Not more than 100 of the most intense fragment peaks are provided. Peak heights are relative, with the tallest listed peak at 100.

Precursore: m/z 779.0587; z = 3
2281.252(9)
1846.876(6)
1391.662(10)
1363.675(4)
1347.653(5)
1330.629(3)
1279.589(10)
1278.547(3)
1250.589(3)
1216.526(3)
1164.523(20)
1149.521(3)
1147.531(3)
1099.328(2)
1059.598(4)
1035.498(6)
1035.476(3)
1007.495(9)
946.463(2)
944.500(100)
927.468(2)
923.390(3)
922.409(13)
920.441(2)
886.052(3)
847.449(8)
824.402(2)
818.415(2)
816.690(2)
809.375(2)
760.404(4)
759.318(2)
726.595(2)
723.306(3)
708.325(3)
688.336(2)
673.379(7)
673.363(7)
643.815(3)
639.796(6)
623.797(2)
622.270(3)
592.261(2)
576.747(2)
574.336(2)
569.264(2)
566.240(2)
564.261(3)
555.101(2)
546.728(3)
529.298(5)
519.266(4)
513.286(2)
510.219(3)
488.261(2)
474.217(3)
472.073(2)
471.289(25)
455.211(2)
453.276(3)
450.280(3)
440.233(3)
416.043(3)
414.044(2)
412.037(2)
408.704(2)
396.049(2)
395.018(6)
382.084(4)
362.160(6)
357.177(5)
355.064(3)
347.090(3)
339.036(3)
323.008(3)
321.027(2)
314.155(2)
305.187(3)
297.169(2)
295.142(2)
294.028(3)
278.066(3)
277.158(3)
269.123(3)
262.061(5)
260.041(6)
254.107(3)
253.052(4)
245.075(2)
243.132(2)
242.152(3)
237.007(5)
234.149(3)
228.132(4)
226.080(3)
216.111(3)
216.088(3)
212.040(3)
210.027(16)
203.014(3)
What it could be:
1) YMDRIENIENLPSSTTPNIK	0.90
Mods: none
Formula: C100H163N27O35S
Error: +0.7 ppm
Bond coverage: 9 of 19
From protein: Mitochondrial COX1 translation regulator PET309 (PET309, P32522)
Position in protein: 750-769
Observed mass: 2334.154 Da
Fragment matches:
228.13: internal NI
243.13: internal IE
357.18: internal IEN
471.29: y4
474.22: internal PSSTT
529.30: y10++
566.24: b4
639.80: b10++
673.38: y6
847.45: y8
922.41: b7
927.47: y9-NH3
944.50: y9
1007.50: a8
1035.50: b8
1147.53: b9-NH3
1164.52: b9
1363.68: a11
1391.66: b11
1846.88: b16-H2O

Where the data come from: Sample source (organism): Saccharomyces cerevisiae. Sample details: material: mitochondria. Proteolysis: trypsin. The instrument was impact II. Fragment peaks have been charge-reduced to 1+ wherever their charge could be determined.